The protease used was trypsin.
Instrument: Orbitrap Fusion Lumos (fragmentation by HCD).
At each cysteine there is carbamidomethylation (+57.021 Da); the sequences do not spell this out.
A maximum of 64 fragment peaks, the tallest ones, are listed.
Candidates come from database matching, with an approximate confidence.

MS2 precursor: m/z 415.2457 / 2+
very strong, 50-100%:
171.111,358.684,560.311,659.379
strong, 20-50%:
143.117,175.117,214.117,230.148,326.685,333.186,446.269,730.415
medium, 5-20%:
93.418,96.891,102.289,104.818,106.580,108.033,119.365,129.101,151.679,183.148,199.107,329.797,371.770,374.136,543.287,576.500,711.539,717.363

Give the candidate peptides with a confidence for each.
1) VAVNISAR, confident, 99%

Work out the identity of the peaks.
* 175.117 = y1 +R
* 333.186 = y3 +SA
* 446.269 = y4 +I
* 560.311 = y5 +N
* 659.379 = y6 +V
* 730.415 = y7 +A
* 171.111 = b2 +VA
* 543.287 = y5-NH3
* 143.117 = a2
* 214.117 = internal-VN

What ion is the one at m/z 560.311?
The ion observed at m/z 560.311 is y5. It represents the last 5 residues (NISAR), charge 1+.

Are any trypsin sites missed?
Zero missed sites.

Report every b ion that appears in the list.
b2.